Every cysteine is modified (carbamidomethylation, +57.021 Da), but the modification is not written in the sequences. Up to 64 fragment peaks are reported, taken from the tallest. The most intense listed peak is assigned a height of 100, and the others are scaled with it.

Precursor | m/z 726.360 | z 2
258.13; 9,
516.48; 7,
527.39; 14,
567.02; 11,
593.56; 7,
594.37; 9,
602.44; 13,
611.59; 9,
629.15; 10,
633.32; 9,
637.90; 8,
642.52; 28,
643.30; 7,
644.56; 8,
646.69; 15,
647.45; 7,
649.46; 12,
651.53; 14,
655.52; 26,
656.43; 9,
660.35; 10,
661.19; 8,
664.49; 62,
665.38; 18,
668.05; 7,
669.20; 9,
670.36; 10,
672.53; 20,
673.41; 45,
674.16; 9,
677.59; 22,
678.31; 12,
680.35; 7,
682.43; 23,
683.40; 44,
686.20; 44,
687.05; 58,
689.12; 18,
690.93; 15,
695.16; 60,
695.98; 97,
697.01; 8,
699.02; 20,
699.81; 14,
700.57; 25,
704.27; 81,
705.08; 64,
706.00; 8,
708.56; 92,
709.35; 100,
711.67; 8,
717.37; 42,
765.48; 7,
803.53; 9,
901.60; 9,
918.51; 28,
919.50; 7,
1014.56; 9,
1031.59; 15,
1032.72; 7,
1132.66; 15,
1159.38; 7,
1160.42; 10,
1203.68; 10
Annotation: p-H2O 2+ 717.37; y7 918.51; y8 1031.59; y9 1132.66; y10 2+ 602.44; b6 649.46; y9 2+ 567.02; y10 1203.68; y6 803.53; y8-NH3 1014.56; y2-NH3 258.13; y7 13C 919.50; y10-H2O 2+ 593.56; y8 13C 1032.72
Sequence: TFATLDNNEK(+43.01)QK (outside chance) / TFATLDNNEKQK(+43.01) (outside chance)
Too few site-determining ions to place the modification firmly.
Observed mass: 1450.705 Da

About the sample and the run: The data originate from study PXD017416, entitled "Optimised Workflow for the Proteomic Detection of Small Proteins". The sample is from Bacillus subtilis subsp. subtilis str. 168. Conditions of this sample: strain: 168 trp+; material: cells; extract: Lys-C digest; method: LTQ Orbitrap Elite, CID. Precursors were fragmented using CID. MS2 resolution: low (0.5 m/z tolerance).